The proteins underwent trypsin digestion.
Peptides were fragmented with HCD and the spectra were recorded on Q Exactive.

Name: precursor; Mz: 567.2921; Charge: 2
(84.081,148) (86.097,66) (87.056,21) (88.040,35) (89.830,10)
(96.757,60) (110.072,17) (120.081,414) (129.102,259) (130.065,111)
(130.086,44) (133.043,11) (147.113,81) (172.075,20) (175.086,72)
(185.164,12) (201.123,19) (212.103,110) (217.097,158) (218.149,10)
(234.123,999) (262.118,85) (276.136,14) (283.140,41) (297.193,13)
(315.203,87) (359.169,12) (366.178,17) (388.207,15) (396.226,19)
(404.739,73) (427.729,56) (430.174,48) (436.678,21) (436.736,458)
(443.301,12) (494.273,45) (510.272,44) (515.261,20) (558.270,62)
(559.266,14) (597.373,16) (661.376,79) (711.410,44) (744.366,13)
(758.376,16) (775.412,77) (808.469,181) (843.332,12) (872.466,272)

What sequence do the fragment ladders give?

Given a precursor m/z of 567.2921 and a charge of 2+, the neutral mass equals 1132.570 Da.

Series: y; read from: C-terminus; start: water plus a proton (19.018):
y1 147.113: +128.095 = K
y2 218.149: +71.036 = A
y3 315.203: +97.054 = P
y4 443.301: +128.098 = K
y6 661.376: +218.075 = a gap, perhaps A + M(+15.99), or M + S
y7 775.412: +114.036 = N
y8 872.466: +97.054 = P
From the last y ion to the whole peptide (MH+): 261.11 = a gap, perhaps F + N

The b-ion series, read from the N-terminus, with a start of 1.007 (one proton):
b2 262.118: +261.111 = a gap, perhaps F + N
b3 359.169: +97.051 = P

From these steps alone: <261.111>PN<218.075>KPAK.

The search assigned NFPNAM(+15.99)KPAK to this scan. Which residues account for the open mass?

The gap of 261.111 is NF, calculated 261.111.
The gap of 218.075 is AM(+15.99), calculated 218.073.
Total: 1132.570 Da calculated, 1132.570 Da from the precursor.

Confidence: near certain
Labelled peaks:
147.113,y1 +K
218.149,y2 +A
315.203,y3 +P
443.301,y4 +K
661.376,y6 +AM(+15.99)
775.412,y7 +N
388.207,y7²⁺
872.466,y8 +P
436.736,y8²⁺
510.272,y9²⁺ +F
262.118,b2 +NF
359.169,b3 +P
129.102,y1-H2O
130.086,y1-NH3
201.123,y2-NH3
297.193,y3-H2O
597.373,y6-CH4SO
711.410,y7-CH4SO
758.376,y7-NH3
808.469,y8-CH4SO
404.739,y8-CH4SO²⁺
87.056,a1
234.123,a2
212.103,internal-PN
276.136,internal-M(+15.99)K
283.140,internal-PNA
430.174,internal-PNAM(+15.99)
558.270,internal-PNAM(+15.99)K
84.081,K-NH3 immonium
120.081,F immonium